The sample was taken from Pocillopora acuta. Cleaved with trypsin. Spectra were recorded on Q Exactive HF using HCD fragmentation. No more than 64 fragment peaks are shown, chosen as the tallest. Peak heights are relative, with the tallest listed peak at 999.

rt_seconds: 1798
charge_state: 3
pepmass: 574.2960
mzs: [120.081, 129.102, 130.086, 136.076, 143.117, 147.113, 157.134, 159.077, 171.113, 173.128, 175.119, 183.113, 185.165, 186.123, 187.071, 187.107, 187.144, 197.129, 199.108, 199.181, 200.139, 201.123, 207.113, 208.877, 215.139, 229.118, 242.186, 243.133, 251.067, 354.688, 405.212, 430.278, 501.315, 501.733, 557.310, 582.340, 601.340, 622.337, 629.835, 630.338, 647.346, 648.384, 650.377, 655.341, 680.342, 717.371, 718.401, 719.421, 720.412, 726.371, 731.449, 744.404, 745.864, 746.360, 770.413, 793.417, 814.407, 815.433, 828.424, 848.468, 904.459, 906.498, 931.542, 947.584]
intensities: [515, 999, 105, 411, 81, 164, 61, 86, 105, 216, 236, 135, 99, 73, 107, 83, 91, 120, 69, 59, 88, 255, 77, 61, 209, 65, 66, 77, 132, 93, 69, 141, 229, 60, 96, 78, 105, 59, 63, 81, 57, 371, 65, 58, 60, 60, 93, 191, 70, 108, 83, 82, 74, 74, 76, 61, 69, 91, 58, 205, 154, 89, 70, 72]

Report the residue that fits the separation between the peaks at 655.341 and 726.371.
Observed difference: 71.030. Matching residue: alanine (A). Residue mass: 71.037.

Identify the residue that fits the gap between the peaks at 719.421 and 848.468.
For a gap of 129.047, the match is glutamate (E), with residue mass 129.043.

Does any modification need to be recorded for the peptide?
Yes. Present: oxidation on M9.

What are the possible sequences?
TPGKEAAAM[Oxidation]EAFAAALR (confidence 99%)

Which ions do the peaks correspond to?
[(120.081, "imm F"), (171.113, "a2"), (175.119, "y1"), (199.108, "b2"), (354.688, "b8-18^2"), (430.278, "y4"), (501.315, "y5"), (501.733, "b10^2"), (648.384, "y6"), (655.341, "b7"), (719.421, "y7"), (726.371, "b8"), (848.468, "y8")]

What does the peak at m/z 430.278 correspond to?
Ion: y4. m/z: 430.278. Corresponds to the last 4 residues (AALR), charge 1+.

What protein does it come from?
T-complex protein 1 subunit beta (pdam_00014615, A0A3M6UZI5, Pocillopora damicornis), residues 426 to 442; number of other genes with the same peptide: 1.